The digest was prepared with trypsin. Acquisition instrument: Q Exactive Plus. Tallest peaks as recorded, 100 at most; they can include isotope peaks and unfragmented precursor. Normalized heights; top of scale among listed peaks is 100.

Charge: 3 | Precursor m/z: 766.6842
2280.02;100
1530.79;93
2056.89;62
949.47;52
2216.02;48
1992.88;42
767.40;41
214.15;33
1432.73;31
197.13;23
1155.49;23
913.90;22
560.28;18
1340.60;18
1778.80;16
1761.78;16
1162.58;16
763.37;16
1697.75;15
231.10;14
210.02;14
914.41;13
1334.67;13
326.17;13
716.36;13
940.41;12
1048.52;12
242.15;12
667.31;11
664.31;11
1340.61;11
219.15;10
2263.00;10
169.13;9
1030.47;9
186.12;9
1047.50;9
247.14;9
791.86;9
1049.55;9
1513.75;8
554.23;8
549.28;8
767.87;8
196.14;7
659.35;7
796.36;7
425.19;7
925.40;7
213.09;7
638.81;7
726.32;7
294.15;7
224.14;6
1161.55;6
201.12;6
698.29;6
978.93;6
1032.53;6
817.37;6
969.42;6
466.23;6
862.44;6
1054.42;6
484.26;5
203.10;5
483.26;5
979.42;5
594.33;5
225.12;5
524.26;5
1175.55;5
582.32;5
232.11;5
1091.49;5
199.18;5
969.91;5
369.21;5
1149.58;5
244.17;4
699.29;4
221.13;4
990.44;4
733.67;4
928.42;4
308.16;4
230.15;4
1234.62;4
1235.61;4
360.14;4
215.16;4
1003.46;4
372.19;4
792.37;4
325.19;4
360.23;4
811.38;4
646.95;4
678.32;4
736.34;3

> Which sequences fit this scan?
QITEEDLEGKTEEEIEMM(+15.99)K - 0.90; alternatively QITEEDLEGKTEEEIEM(+15.99)MK - 0.10
Positional isomers that this scan does not fully resolve.

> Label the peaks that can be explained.
214.15 is a2; 215.16 is a2 iso1; 224.14 is b2-18; 225.12 is b2-17; 230.15 is y2-64; 242.15 is b2; 294.15 is y2; 325.19 is b3-18; 326.17 is b3-17; 360.14 is int TEE; 425.19 is y3; 554.23 is y4; 667.31 is y5; 678.32 is b12-18^2; 698.29 is b6-18; 699.29 is b6-17; 726.32 is y12-18^2; 791.86 is y13^2; 796.36 is y6; 811.38 is b7-18; 913.90 is y15^2; 925.40 is y7; 928.42 is b16-18^2; 940.41 is b8-18; 969.42 is y16-18^2; 969.91 is y16-17^2; 990.44 is y8-64; 1091.49 is y9-64; 1155.49 is y9; 1340.61 is y11; 1697.75 is y14; 1992.88 is y17-64; 2056.89 is y17

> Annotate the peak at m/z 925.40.
The peak at m/z 925.40 is the ion y7, which here means the last 7 residues (EEIEMMK), charge 1+.

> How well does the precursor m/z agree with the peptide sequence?
That is an error of +0.7 ppm, since the calculated m/z is 766.6836.

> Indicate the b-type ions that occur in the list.
b2.